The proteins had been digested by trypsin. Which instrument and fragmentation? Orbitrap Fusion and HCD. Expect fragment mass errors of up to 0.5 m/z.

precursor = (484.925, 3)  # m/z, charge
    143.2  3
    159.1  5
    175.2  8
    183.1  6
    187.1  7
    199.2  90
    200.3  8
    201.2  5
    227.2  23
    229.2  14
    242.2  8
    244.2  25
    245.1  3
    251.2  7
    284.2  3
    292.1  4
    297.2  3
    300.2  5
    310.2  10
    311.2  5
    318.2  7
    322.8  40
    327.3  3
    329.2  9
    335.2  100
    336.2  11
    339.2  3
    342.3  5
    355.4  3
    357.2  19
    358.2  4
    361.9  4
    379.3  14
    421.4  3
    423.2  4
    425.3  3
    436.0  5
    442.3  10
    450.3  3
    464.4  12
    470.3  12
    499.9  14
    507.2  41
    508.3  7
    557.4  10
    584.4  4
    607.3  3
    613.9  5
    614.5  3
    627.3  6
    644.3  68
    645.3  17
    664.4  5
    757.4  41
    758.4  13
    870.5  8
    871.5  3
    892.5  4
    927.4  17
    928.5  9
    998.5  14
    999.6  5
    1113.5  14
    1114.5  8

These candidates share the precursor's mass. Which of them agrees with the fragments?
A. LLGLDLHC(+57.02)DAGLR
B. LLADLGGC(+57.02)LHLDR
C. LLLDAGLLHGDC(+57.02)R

C, i.e. LLLDAGLLHGDC(+57.02)R. b and y ions matched in the spectrum: 4 for A, 8 for B and 18 for C.

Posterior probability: 0.99
Assigned peaks: y_1 (175.2); a_2 (199.2); b_2 (227.2); b_6^2 (292.1); y_8^3 (310.2); y_2-17 (318.2); y_5^2 (322.8); y_2 (335.2); y_6^2 (379.3); y_7^2 (436.0); y_3 (450.3); y_8^2 (464.4); y_9^2 (499.9); y_4 (507.2); y_10^2 (557.4); y_11^2 (613.9); y_5-17 (627.3); y_5 (644.3); y_5 M+1 (645.3); y_6 (757.4); y_6 M+1 (758.4); y_7 (870.5); y_7 M+1 (871.5); y_8 (927.4); y_8 M+1 (928.5); y_9 (998.5); y_9 M+1 (999.6); y_10 (1113.5); y_10 M+1 (1114.5)